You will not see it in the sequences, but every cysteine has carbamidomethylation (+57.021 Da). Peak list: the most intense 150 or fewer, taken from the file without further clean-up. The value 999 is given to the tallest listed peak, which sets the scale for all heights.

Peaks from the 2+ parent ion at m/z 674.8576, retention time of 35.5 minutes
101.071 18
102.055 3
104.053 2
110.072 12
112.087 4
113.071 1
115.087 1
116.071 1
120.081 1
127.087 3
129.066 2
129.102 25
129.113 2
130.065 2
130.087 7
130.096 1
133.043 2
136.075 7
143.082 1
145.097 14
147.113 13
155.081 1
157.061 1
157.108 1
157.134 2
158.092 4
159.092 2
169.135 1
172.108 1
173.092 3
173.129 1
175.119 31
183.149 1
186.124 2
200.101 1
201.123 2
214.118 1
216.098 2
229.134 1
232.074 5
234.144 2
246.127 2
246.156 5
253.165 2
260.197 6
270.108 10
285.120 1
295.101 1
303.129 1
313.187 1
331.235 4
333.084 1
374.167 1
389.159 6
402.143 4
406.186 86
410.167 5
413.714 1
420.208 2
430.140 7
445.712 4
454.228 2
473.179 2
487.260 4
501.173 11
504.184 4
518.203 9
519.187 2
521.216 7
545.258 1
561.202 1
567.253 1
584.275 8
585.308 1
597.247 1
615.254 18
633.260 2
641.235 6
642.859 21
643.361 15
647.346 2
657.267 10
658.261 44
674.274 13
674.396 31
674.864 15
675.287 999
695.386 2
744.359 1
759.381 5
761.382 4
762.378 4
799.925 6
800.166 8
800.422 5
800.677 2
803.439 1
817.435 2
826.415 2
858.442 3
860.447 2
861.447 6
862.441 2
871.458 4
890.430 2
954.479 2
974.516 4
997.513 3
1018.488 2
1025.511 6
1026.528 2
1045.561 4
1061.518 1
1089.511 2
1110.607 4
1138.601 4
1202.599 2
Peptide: LRM(ox)EVNMQALK [90%]
Mods: oxidation on M3
Elemental formula: C56H101N17O17S2
Precursor error: +0.3 ppm
Observed mass: 1347.701 Da
Fragment ions:
- y1, 147.113
- y2, 260.197
- y3, 331.235
- y7, 803.439
- b6, 759.381
- b7, 890.430
- b7²⁺, 445.712
- b8, 1018.488
- b9, 1089.511
- b9²⁺, 545.258
- b10, 1202.599
- y1-H2O, 129.102
- y1-NH3, 130.087
- y9-H2O, 1061.518
- b2-NH3, 253.165
- b6-CH4SO, 695.386
- b8-CH4SO, 954.479
- b9-CH4SO, 1025.511
- b10-CH4SO, 1138.601
- precursor-CH4SO²⁺, 642.859
- imm. Q, 101.071
- imm. E, 102.055
- imm. M, 104.053
- imm. R-NH3, 112.087
- imm. R, 129.113
- precursor-CH4SO²⁺ iso1, 643.361

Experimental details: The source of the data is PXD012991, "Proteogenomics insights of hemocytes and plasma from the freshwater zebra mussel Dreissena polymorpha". The material is from Dreissena polymorpha. Protease: trypsin. Acquisition instrument: Q Exactive.